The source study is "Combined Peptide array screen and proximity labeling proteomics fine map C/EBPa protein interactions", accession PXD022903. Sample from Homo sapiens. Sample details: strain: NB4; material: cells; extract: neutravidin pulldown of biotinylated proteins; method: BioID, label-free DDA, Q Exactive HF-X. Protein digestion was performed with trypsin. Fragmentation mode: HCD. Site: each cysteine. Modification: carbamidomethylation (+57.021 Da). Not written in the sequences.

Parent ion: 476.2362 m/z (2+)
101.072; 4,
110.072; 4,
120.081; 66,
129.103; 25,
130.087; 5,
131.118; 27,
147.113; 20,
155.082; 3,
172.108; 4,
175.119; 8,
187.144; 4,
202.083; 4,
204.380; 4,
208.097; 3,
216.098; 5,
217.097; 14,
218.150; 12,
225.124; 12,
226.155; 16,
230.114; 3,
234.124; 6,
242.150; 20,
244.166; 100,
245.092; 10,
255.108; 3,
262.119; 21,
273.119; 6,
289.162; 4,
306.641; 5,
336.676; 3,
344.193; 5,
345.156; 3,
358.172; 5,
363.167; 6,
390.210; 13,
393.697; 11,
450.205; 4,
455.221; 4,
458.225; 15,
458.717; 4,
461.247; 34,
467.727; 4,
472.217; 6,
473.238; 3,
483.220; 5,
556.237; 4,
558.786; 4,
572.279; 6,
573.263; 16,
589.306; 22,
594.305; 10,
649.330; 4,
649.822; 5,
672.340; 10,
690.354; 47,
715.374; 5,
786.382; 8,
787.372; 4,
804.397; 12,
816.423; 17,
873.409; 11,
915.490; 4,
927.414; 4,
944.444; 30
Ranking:
  FNTQATNR | firm, 99%
Formula: C39H62N14O14; Error: +0.9 ppm; Explained intensity: 40%; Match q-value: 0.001; Neutral mass: 950.458 Da; Specificity: one end was not made by the enzyme; Stretches of unproven order: none
Identified fragments:
175.12  y(1)
289.16  y(2)
390.21  y(3)
461.25  y(4)
589.31  y(5)
690.35  y(6)
804.40  y(7)
262.12  b(2)
363.17  b(3)
572.28  y(5)-NH3
672.34  y(6)-H2O
336.68  y(6)-H2O++
786.38  y(7)-H2O
787.37  y(7)-NH3
393.70  y(7)-H2O++
245.09  b(2)-NH3
345.16  b(3)-H2O
234.12  a(2)
467.73  p-NH3++
101.07  imm. Q
120.08  imm. F